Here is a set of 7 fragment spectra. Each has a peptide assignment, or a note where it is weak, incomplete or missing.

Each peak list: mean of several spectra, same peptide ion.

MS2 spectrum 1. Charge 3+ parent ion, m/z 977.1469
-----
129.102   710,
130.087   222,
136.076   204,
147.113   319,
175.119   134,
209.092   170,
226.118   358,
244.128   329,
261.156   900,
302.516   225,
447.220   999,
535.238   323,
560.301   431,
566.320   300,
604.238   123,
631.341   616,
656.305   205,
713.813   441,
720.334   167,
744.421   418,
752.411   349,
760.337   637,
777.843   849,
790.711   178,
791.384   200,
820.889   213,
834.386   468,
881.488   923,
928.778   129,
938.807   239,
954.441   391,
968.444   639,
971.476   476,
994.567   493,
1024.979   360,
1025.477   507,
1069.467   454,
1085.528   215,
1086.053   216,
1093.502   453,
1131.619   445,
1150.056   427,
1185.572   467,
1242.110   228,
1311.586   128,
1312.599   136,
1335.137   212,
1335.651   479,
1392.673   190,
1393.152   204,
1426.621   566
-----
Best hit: DTSYHRPPDIEDAGLMHLHLAIGENK 0.99
Modifications: none | Bonds covered: 18 of 25
Fragment matches: 129.102 (y1-H2O); 130.087 (y1-NH3); 136.076 (imm(Y)); 147.113 (y1); 244.128 (y2-NH3); 261.156 (y2); 447.220 (y4); 535.238 (b9 2+); 560.301 (y5); 566.320 (y10 2+); 604.238 (b5); 631.341 (y6); 656.305 (b11 2+); 713.813 (b12 2+); 744.421 (y7); 752.411 (y14 2+); 760.337 (b6); 777.843 (b14 2+); 834.386 (b15 2+); 881.488 (y8); 938.807 (y25 3+); 954.441 (b8); 968.444 (b17 2+); 971.476 (parent-NH3 3+); 994.567 (y9); 1024.979 (b18 2+); 1025.477 (b18 2+ isotope); 1069.467 (b9); 1093.502 (b19 2+); 1131.619 (y10); 1150.056 (b20 2+); 1185.572 (b21 2+); 1242.110 (b22 2+); 1311.586 (b11); 1312.599 (b11 isotope); 1335.137 (b24 2+); 1335.651 (b24 2+ isotope); 1426.621 (b12)

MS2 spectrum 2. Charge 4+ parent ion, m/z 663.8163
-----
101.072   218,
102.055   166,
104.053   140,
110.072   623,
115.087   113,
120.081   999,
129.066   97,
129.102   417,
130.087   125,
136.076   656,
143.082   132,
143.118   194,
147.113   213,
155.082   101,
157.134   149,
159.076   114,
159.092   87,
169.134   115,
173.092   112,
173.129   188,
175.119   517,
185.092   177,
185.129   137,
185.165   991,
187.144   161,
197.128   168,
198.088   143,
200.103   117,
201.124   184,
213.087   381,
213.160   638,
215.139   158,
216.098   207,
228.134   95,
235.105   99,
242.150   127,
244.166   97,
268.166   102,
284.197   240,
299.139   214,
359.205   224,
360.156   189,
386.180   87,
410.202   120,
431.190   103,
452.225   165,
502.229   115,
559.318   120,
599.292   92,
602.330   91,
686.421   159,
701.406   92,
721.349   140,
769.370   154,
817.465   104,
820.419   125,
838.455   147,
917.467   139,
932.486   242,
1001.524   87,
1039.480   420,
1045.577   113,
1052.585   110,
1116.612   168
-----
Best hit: EFN(deam)TIAVDDGIAMGHGGMLYSLPSR 0.60; or anything else 0.40
Fragment matches: 102.055 (a1); 104.053 (imm(M)); 110.072 (imm(H)); 120.081 (imm(F)); 136.076 (imm(Y)); 175.119 (y1); 228.134 (y4-NH3 2+); 242.150 (internal GIA); 284.197 (internal IAV); 359.205 (y3); 559.318 (y5); 817.465 (y7-H2O)

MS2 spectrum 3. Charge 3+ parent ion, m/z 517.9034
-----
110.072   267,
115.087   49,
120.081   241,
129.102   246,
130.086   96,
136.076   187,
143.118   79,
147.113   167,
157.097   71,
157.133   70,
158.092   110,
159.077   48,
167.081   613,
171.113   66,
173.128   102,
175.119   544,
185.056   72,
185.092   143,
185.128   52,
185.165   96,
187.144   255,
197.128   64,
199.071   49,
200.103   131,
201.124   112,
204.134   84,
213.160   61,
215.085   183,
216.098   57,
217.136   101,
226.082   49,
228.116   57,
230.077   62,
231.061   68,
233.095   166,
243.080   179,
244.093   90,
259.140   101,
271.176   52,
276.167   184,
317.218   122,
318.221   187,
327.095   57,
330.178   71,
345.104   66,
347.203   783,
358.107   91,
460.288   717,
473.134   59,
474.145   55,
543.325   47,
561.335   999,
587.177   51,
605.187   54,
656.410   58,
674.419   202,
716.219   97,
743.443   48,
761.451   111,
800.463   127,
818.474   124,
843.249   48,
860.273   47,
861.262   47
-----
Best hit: EMDDNEGSLTLATR 0.99
Modifications: none | Bonds covered: 9 of 13 | Organism: Escherichia coli
Fragment matches: 157.133 (internal LA-CO); 158.092 (y1-NH3); 173.128 (internal SL-CO); 175.119 (y1); 185.128 (internal LA); 201.124 (internal SL); 216.098 (internal NE-CO); 226.082 (internal NE-H2O); 230.077 (internal DN); 231.061 (internal DD); 233.095 (a2); 243.080 (b2-H2O); 244.093 (internal NE); 259.140 (y2-NH3); 276.167 (y2); 330.178 (y3-NH3); 345.104 (internal DDN); 347.203 (y3); 358.107 (b3-H2O); 460.288 (y4); 473.134 (b4-H2O); 474.145 (internal DDNE); 543.325 (y5-H2O); 561.335 (y5); 587.177 (b5-H2O); 605.187 (b5); 656.410 (y6-H2O); 674.419 (y6); 716.219 (b6-H2O); 743.443 (y7-H2O); 761.451 (y7); 800.463 (y8-H2O); 818.474 (y8); 860.273 (b8-H2O); 861.262 (b8-NH3)

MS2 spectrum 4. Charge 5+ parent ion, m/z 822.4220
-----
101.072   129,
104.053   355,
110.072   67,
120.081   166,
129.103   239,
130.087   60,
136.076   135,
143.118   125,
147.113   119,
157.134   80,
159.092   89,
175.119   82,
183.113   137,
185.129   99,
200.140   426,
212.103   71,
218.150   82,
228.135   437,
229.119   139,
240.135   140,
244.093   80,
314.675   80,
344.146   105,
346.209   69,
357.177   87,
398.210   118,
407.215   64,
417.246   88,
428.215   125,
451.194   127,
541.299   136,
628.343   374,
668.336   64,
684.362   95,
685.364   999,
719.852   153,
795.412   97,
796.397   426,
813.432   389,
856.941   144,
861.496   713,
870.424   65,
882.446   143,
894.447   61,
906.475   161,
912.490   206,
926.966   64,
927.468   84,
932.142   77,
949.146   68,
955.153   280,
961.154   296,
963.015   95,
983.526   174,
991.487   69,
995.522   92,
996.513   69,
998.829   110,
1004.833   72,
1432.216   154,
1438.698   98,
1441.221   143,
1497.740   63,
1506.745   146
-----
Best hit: EKDLSWITQHAEPFGIEITVRDDLSMIAVQGPNAQAK 0.90
Modifications: none | Bonds covered: 17 of 36 | Organism: Escherichia coli
Fragment matches: 101.072 (imm(Q)); 104.053 (imm(M)); 110.072 (imm(H)); 120.081 (imm(F)); 129.103 (y1-H2O); 130.087 (y1-NH3); 147.113 (y1); 157.134 (internal IA-CO); 159.092 (imm(W)); 185.129 (internal IA); 200.140 (y2-H2O); 212.103 (internal PN); 218.150 (y2); 228.135 (internal VQ); 229.119 (internal DL); 240.135 (b2-H2O); 314.675 (y6 2+); 344.146 (internal DDL); 346.209 (y3); 407.215 (y8 2+); 417.246 (y4); 428.215 (b7-NH3 2+); 628.343 (y6); 668.336 (y7-NH3); 685.364 (y7); 719.852 (b12 2+); 796.397 (y8-NH3); 870.424 (b15 2+); 894.447 (b23 3+); 912.490 (y9); 926.966 (b16 2+); 927.468 (b16 2+ isotope); 932.142 (b24 3+); 961.154 (b25 3+); 983.526 (y10); 991.487 (b17 2+); 1004.833 (b26 3+); 1432.216 (b25-H2O 2+); 1438.698 (b12); 1441.221 (b25 2+); 1497.740 (b26-H2O 2+); 1506.745 (b26 2+)

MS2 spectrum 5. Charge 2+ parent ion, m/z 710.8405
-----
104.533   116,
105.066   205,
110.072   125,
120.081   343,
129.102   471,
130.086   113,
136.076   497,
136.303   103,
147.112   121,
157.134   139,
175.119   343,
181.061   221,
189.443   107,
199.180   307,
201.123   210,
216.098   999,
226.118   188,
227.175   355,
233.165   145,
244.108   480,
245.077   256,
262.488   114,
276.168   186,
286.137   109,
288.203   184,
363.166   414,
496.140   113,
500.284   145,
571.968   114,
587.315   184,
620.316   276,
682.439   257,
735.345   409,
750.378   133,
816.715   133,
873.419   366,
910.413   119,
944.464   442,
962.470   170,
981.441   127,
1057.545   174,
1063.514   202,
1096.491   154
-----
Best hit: EN(deam)ITNLDAC(cam)ITR 0.99
Modifications: deamidation on N2 and carbamidomethylation on C9 | Bonds covered: 7 of 11 | Organism: Escherichia coli
Fragment matches: 175.119 (y1); 245.077 (b2); 276.168 (y2); 620.316 (y5); 735.345 (y6); 944.464 (y8-H2O); 962.470 (y8); 1063.514 (y9)

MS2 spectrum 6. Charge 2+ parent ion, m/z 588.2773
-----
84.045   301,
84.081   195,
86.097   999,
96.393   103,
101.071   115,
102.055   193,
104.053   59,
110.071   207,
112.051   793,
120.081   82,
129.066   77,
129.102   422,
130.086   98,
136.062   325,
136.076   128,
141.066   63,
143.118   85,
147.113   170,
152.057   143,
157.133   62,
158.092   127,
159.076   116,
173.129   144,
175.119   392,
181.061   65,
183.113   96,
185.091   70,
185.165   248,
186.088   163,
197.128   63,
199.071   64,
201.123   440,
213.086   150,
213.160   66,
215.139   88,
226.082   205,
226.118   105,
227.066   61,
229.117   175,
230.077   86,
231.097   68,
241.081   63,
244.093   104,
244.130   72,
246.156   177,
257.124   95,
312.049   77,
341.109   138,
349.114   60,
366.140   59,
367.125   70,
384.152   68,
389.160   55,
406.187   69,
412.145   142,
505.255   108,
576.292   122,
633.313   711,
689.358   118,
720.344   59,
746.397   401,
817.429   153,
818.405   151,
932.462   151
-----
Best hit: ENN(deam)ALGAVC(cam)AR 0.99
Modifications: deamidation on N3 and carbamidomethylation on C9 | Bonds covered: 9 of 10 | Organism: Escherichia coli
Fragment matches: 84.045 (imm(E-H2O)); 86.097 (imm(L/I)); 102.055 (a1); 158.092 (y1-NH3); 175.119 (y1); 226.082 (b2-H2O); 227.066 (b2-NH3); 244.093 (b2); 246.156 (y2); 341.109 (b3-H2O); 389.160 (y3-NH3); 406.187 (y3); 412.145 (b4-H2O); 505.255 (y4); 576.292 (y5); 633.313 (y6); 746.397 (y7); 817.429 (y8); 932.462 (y9)

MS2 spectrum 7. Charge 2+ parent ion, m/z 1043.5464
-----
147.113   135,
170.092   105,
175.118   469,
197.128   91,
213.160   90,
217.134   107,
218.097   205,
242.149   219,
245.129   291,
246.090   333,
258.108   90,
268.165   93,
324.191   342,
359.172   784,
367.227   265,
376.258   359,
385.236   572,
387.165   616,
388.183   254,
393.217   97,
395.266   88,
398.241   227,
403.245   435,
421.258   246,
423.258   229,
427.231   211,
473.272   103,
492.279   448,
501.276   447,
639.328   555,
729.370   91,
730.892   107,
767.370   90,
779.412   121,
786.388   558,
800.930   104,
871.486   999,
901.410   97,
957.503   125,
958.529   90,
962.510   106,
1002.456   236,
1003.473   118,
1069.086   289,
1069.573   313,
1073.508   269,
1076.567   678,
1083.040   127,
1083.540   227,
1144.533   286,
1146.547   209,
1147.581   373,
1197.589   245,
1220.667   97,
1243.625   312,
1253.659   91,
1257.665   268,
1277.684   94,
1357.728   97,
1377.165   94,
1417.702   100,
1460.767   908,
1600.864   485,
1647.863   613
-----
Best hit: E(pyro)GAFVPFVTLGDPGIEQSLK 0.90
Modifications: cyclisation to pyroglutamate on E1 | Bonds covered: 5 of 19 | Organism: Escherichia coli
Fragment matches: 147.113 (y1); 359.172 (a4); 387.165 (b4); 800.930 (y15 2+); 871.486 (y8); 1197.589 (b12-H2O); 1257.665 (y12); 1600.864 (y15)

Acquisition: The analysed material came from Escherichia coli. The technique used to fragment the peptides was HCD.